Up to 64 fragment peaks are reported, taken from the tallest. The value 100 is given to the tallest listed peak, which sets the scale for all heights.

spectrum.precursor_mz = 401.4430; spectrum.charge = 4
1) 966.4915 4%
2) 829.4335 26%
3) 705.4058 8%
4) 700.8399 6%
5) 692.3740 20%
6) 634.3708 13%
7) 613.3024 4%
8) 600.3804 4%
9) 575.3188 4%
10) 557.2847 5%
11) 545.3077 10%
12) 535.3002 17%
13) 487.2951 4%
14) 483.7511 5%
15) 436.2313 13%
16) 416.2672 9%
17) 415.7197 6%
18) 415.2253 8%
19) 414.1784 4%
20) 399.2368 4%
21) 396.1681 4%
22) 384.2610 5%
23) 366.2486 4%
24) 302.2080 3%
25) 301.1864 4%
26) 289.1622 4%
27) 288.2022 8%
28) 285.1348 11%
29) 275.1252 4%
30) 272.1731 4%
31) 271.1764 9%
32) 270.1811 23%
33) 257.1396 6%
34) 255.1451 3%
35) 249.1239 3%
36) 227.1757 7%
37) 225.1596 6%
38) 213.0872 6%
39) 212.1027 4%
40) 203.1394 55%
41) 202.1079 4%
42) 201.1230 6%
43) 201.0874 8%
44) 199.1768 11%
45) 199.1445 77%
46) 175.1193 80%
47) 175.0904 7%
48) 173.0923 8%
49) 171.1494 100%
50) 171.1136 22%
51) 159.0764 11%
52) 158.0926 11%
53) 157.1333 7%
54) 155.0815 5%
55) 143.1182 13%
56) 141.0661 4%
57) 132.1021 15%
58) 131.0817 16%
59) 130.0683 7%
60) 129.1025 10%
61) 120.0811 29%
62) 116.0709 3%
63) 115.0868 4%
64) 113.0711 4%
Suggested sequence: MASAEFHHFEQLR 85%; else MASAEFHHFEQIR 15%
The sequence fits with Ile and with Leu.
PTMs: none; Theoretical neutral mass: 1601.7409 Da; Precursor mass error: +1.2 ppm; Share of listed intensity explained: 30%; Bond coverage: 9 of 12; Measured neutral mass: 1601.743 Da
Ion assignments, taking the likeliest candidate: 120.0811 (imm(F)) | 158.0926 (y(1)-NH3) | 175.0904 (a(2)) | 175.1193 (y(1)) | 271.1764 (y(2)-NH3) | 288.2022 (y(2)) | 396.1681 (internal EFH-H2O) | 399.2368 (y(3)-NH3) | 414.1784 (internal EFH) | 416.2672 (y(3)) | 483.7511 (y(7)++) | 545.3077 (y(4)) | 557.2847 (y(8)++) | 692.3740 (y(5)) | 700.8399 (y(11)++) | 829.4335 (y(6)) | 966.4915 (y(7))

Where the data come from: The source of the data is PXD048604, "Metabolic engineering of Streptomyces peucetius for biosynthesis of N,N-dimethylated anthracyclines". Species of origin: Streptomyces peucetius subsp. caesius. Proteins were cut into peptides with trypsin. The instrument was Q Exactive HF, and the fragmentation method was HCD.